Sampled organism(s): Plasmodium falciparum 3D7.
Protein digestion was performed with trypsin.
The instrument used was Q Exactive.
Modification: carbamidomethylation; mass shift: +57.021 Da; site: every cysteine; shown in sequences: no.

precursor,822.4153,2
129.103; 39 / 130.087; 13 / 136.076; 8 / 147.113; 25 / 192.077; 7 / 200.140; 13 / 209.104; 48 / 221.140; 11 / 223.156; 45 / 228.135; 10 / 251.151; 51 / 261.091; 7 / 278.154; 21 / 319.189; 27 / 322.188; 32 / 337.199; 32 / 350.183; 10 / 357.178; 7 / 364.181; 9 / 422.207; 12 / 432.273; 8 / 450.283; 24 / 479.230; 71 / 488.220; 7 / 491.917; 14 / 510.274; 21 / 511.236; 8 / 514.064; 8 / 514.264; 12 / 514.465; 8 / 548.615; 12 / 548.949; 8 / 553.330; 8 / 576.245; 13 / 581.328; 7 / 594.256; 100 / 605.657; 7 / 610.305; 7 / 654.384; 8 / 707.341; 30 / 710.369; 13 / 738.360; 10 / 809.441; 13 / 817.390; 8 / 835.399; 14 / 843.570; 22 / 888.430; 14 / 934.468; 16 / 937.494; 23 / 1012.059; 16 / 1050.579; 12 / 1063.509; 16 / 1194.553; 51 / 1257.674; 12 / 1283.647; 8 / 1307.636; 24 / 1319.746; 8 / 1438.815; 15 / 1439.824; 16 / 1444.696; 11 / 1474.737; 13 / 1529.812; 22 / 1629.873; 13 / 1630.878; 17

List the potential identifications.
KAHIMEVQIN(+0.98)GGSMK
Estimated confidence: 99%

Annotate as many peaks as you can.
594.256  y6
479.230  y5
251.151  int(HI)
1194.553  y11
209.104  int(AH)
223.156  int(HI-28)
129.103  y1-18
337.199  b3
322.188  int(AHI)
707.341  y7
319.189  b3-18
147.113  y1
450.283  b4
1307.636  y12
937.494  b8
278.154  y2
1063.509  y10
934.468  y9
835.399  y8
130.087  y1-17
710.369  b6
200.140  b2
576.245  y6-18
809.441  b7
422.207  y4
1050.579  b9
1444.696  y13
228.135  int(VQ)
432.273  b4-18
511.236  int(HIME)
817.390  y8-18
553.330  a5
357.178  int(EVQ)
261.091  int(ME)
488.220  int(MEVQ)
581.328  b5

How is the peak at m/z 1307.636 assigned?
The peak at m/z 1307.636 is assigned to y12, which represents the last 12 residues (IMEVQINGGSMK), charge 1+.

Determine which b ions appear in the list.
b2, b3, b4, b5, b6, b7, b8 and b9.

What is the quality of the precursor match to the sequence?
The calculated m/z is 822.4158, so the error is -0.6 ppm.